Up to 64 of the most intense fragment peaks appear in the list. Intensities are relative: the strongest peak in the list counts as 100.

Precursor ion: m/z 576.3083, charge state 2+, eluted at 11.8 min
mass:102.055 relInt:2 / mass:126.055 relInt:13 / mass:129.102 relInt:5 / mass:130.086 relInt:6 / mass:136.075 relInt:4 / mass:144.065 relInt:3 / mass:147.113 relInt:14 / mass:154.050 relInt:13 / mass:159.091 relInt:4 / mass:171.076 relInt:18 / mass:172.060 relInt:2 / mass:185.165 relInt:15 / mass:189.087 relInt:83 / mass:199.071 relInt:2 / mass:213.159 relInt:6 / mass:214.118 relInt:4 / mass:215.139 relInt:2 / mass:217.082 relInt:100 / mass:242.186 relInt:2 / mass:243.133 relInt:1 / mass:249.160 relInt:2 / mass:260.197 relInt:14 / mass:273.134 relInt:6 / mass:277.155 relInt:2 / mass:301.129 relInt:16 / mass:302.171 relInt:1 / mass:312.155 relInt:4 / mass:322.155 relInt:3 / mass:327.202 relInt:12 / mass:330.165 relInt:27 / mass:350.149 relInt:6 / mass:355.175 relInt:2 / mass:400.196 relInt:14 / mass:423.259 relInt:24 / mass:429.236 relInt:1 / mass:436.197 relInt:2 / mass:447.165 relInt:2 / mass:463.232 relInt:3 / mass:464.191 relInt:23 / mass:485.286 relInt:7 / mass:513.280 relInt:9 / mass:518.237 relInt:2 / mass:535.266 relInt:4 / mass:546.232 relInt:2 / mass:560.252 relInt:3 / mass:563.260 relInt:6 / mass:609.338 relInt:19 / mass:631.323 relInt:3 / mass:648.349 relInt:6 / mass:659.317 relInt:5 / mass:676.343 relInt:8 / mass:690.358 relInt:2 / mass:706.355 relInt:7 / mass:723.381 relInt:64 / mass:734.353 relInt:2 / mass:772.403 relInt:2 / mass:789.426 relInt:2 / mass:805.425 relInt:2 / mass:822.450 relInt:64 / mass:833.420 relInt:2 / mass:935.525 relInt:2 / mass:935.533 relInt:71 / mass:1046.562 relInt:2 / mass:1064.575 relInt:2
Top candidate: SELVNWYLK
Conf.: 0.99
Monoisotopic mass: 1150.6023 Da
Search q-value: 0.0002
Precursor neutral mass: 1150.602 Da
Peak annotations: imm(E) = 102.055 | y1-H2O = 129.102 | y1-NH3 = 130.086 | imm(Y) = 136.075 | y1 = 147.113 | imm(W) = 159.091 | internal LV-CO = 185.165 | a2 = 189.087 | b2-H2O = 199.071 | internal LV = 213.159 | internal VN = 214.118 | internal EL-CO = 215.139 | b2 = 217.082 | y2-H2O = 242.186 | internal EL = 243.133 | internal YL-CO = 249.160 | y2 = 260.197 | internal NW-CO = 273.134 | internal YL = 277.155 | internal NW = 301.129 | a3 = 302.171 | b3-H2O = 312.155 | internal WY-CO = 322.155 | internal LVN = 327.202 | b3 = 330.165 | internal WY = 350.149 | internal VNW = 400.196 | y3 = 423.259 | b4 = 429.236 | internal WYL = 463.232 | internal NWY = 464.191 | internal LVNW = 513.280 | internal VNWY = 563.260 | y4 = 609.338 | y5-NH3 = 706.355 | y5 = 723.381 | y6-NH3 = 805.425 | y6 = 822.450 | y7 = 935.533 | y8-H2O = 1046.562 | y8 = 1064.575

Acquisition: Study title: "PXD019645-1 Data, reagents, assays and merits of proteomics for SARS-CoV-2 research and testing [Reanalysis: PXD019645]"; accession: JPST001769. Cleaved with trypsin. MS/MS acquired on Orbitrap Fusion Lumos.